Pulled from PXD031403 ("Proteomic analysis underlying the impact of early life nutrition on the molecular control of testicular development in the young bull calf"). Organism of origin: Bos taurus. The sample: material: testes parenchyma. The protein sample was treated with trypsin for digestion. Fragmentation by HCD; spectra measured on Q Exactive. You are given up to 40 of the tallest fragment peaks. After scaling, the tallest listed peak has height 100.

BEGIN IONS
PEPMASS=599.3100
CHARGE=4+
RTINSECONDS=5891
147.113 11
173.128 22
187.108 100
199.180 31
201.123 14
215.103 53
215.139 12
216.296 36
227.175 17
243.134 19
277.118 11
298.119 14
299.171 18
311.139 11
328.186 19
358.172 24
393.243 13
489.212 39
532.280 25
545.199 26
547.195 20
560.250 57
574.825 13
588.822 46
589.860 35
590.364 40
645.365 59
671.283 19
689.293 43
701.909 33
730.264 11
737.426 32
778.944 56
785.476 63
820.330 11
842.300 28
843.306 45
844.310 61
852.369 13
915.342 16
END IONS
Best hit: LADLIERDHLLLATMEAMN[Ammonia-loss]GGK - 70%
Neutral mass: 2393.211 Da
Assignments:
y1	147.113
y2-17	187.108
int(LI-28)	199.180
int(IE-28)	215.139
int(LI)	227.175
int(IE)	243.134
y4	358.172
y5	489.212
b9^2	532.280
y6	560.250
b10^2	588.822
b11^2	645.365
y7-18	671.283
y7	689.293
b12^2	701.909
b13^2	737.426
b14-18^2	778.944
y8	820.330